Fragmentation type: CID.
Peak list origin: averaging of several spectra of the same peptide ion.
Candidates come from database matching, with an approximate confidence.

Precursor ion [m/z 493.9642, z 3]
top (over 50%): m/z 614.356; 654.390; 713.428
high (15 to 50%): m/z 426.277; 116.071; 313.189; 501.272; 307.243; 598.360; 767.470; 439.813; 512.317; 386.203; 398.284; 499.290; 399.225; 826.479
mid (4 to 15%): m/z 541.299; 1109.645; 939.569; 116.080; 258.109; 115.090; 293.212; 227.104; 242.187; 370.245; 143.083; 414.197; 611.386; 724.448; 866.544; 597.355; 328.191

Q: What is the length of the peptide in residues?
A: Residue count: 14.

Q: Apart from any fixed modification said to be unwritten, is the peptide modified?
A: None.

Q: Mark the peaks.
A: y(5) at 614.356, b(7) at 654.390, y(6) at 713.428, b(5) at 426.277, y(1) at 116.071, b(4) at 313.189, y(4) at 501.272, b(8) at 767.470, internal-KQE at 386.203, a(5) at 398.284, internal-LKQE at 499.290, internal-GIID at 399.225, internal-QE at 258.109, a(2) at 115.090, y(2)-H2O at 227.104, internal-LK at 242.187, internal-LKQ at 370.245, b(2) at 143.083, b(9) at 866.544, internal-DIV at 328.191

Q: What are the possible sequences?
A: AAIGIIDIVLKQEP
How sure: 0.99

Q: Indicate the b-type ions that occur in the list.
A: b2, b4, b5, b7, b8 and b9.